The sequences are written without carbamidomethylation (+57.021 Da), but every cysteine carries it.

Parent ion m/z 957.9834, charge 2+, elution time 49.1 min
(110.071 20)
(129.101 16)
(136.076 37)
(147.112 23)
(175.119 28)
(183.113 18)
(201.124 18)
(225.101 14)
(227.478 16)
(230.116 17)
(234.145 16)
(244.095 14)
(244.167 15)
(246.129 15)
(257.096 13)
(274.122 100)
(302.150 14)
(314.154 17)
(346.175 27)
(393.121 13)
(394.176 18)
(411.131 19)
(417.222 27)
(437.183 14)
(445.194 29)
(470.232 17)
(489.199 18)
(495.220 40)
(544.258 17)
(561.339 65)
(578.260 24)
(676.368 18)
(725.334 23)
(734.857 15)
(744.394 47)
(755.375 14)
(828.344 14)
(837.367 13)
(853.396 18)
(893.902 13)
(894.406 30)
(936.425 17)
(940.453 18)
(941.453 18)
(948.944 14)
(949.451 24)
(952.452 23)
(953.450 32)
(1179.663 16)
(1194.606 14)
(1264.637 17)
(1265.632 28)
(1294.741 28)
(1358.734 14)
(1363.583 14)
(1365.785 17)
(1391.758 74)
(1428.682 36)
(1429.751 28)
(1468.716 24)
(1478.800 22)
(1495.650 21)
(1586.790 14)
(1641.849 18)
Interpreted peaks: 129.101 [y1-H2O] | 136.076 [immonium Y] | 147.112 [y1] | 246.129 [a2] | 274.122 [b2] | 302.150 [int(PGF)] | 393.121 [int(CYS-H2O)] | 411.131 [int(CYS)] | 437.183 [b3] | 489.199 [int(PDFE)] | 561.339 [y5] | 1179.663 [y10] | 1391.758 [y12] | 1478.800 [y13] | 1641.849 [y14]
Rank 1: ICYSPDFETLKPGFLK, very likely, 90%
Chemical formula: C90H135N19O25S
Bonds covered: 6 of 15
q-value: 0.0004
Source protein: Glutathione S-transferase (GSTM1, A4IFG0)
Location: 114-129
Observed mass: 1913.952 Da
Order not fixed by the main ion series: I1-C2, P5-D6, F7-K11, P12-L15

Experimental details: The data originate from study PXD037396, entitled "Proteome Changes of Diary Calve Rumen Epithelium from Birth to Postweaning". The biological source of the sample is Bos taurus. Experimental condition: strain: Holstein; material: rumen epithelium. The sample was digested using trypsin. Instrument and fragmentation method: Q Exactive HF, HCD.